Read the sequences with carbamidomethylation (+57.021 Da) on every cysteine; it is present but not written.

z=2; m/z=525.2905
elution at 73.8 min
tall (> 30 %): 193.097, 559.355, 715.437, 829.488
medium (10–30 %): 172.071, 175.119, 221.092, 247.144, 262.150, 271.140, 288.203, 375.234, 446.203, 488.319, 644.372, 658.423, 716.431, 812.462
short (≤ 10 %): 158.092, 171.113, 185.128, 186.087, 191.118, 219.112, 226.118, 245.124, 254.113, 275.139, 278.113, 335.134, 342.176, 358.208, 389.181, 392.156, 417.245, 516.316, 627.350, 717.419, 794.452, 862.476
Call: GYNGVAILSR, probability 0.99
Molecular formula: C46H76N14O14 | Calculated monoisotopic mass: 1048.5665 Da | Mass error: -0.1 ppm | Matched intensity: 68% | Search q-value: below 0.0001 | Taxon: Ruegeria pomeroyi | Observed mass: 1048.566 Da
Marked peaks: 158.092 -> y1-NH3; 171.113 -> int VA; 172.071 -> int NG; 175.119 -> y1; 185.128 -> int AI; 193.097 -> a2; 221.092 -> b2; 245.124 -> y2-NH3; 262.150 -> y2; 271.140 -> int NGV; 278.113 -> int YN; 335.134 -> b3; 342.176 -> int NGVA; 358.208 -> y3-NH3; 375.234 -> y3; 392.156 -> b4; 488.319 -> y4; 559.355 -> y5; 658.423 -> y6; 812.462 -> y8-NH3; 829.488 -> y8
Apparently also in the isolation window: GGAFAQVELR, charge 2, m/z 524.28; its peaks: 186.087 -> b3; 288.203 -> y2; 417.245 -> y3; 516.316 -> y4; 644.372 -> y5; 862.476 -> y7

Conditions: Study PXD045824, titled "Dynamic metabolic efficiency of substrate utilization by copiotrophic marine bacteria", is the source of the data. Species listed for the study: Alteromonas macleodii and Ruegeria pomeroyi DSS-3. Proteolytic enzyme: trypsin. Run on Orbitrap Fusion.